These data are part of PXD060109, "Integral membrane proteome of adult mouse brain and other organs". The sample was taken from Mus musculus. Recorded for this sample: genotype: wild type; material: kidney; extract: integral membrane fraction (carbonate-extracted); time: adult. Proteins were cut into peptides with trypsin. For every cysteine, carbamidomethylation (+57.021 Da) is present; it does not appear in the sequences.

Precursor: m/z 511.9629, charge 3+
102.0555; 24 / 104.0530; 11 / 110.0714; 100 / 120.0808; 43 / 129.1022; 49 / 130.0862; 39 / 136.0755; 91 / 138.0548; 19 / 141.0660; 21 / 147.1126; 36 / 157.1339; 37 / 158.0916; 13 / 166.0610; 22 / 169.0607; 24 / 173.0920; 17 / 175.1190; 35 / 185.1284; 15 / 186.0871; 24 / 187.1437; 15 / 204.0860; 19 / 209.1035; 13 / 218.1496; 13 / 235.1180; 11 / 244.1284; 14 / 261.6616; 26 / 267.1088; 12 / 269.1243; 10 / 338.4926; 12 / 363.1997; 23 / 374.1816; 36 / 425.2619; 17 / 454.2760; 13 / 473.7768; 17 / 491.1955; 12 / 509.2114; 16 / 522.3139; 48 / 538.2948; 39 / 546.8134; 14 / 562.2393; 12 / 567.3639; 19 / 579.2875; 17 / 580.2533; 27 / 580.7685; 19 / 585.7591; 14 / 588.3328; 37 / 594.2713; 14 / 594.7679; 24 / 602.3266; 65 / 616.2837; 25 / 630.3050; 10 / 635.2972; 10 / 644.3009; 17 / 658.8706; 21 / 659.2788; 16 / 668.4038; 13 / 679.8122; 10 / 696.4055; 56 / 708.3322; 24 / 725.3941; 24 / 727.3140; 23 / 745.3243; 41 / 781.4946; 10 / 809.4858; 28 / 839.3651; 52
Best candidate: RPSLLEIHEQLAK
ID confidence: near certain, 99%
Modified residues: none; Matched intensity: 38%; Cleavages seen: 9 of 12; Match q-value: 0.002; Protein's organism: Mus musculus
Peak assignments: [(102.0555, "E immonium"), (110.0714, "H immonium"), (129.1022, "y1-H2O"), (130.0862, "y1-NH3"), (147.1126, "y1"), (218.1496, "y2"), (363.1997, "y6²⁺"), (454.2760, "b4"), (473.7768, "b8²⁺"), (538.2948, "b9²⁺"), (567.3639, "b5"), (588.3328, "y5"), (602.3266, "b10²⁺"), (658.8706, "b11²⁺"), (668.4038, "a6"), (696.4055, "b6"), (725.3941, "y6"), (781.4946, "a7"), (809.4858, "b7")]